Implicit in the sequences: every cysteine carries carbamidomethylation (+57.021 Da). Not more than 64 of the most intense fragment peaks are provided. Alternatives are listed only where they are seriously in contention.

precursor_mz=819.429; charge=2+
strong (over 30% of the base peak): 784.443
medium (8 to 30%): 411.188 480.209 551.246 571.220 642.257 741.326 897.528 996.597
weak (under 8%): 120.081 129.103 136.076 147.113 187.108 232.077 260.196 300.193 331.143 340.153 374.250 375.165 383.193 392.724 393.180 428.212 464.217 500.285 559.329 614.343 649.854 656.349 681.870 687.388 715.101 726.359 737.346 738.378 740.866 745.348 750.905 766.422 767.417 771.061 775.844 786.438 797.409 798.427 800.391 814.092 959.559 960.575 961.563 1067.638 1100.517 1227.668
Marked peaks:
  129.103 y1-H2O+
  147.113 y1+
  232.077 int. AC
  331.143 int. CAV
  340.153 b3+
  374.250 y3+
  383.193 a4+
  392.724 y7++
  393.180 b4-H2O+
  411.188 b4+
  559.329 y5+
  571.220 b5+
  642.257 b6+
  649.854 y12++
  687.388 y6+
  741.326 b7+
  767.417 y7-NH3+
  784.443 y7+
  897.528 y8+
  996.597 y9+
  1067.638 y10+
  1227.668 y11+
Leading candidate: (pyro)-QIDACAVIPQGQRAK
Estimated confidence: 99%
Chemical formula: C69H116N22O22S
Calculated mass: 1636.8355 Da
Bonds covered: 10 of 14
Organism: Homo sapiens
Order not fixed by the main ion series: Q1-D3, G11-Q12, R13-A14

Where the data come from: The sample comes from Homo sapiens. Proteolytic enzyme: trypsin. Fragmentation was done with HCD.